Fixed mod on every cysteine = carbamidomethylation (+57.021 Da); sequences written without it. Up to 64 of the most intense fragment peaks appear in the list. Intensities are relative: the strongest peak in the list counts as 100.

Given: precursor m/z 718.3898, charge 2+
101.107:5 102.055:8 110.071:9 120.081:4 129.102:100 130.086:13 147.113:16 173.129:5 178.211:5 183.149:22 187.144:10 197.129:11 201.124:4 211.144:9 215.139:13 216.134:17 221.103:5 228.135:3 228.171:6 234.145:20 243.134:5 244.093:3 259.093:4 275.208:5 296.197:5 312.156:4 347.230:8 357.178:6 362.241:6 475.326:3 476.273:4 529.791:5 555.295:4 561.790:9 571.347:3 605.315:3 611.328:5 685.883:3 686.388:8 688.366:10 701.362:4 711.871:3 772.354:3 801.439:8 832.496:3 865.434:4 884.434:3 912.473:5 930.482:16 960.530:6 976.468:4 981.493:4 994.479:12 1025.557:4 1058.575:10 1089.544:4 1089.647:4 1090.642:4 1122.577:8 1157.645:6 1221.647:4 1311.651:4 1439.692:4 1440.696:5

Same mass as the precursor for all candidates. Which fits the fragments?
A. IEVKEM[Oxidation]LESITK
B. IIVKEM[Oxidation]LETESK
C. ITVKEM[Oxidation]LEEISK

ITVKEM[Oxidation]LEEISK, option C. b and y ions with a match: 2 for A, 3 for B and 14 for C.

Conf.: 0.99
Ions assigned: 147.113 is y1; 234.145 is y2; 347.230 is y3; 476.273 is y4; 605.315 is y5; 865.434 is y7; 994.479 is y8; 1122.577 is y9; 561.790 is y9^2; 1221.647 is y10; 611.328 is y10^2; 215.139 is b2; 571.347 is b5; 1089.544 is b9; 129.102 is y1-H2O; 130.086 is y1-NH3; 216.134 is y2-H2O; 801.439 is y7-CH4SO; 930.482 is y8-CH4SO; 976.468 is y8-H2O; 1058.575 is y9-CH4SO; 529.791 is y9-CH4SO^2; 1157.645 is y10-CH4SO; 197.129 is b2-H2O; 296.197 is b3-H2O; 701.362 is b6-NH3; 1025.557 is b9-CH4SO; 187.144 is a2; 686.388 is prec-CH4SO^2; 101.107 is immonium K; 102.055 is immonium E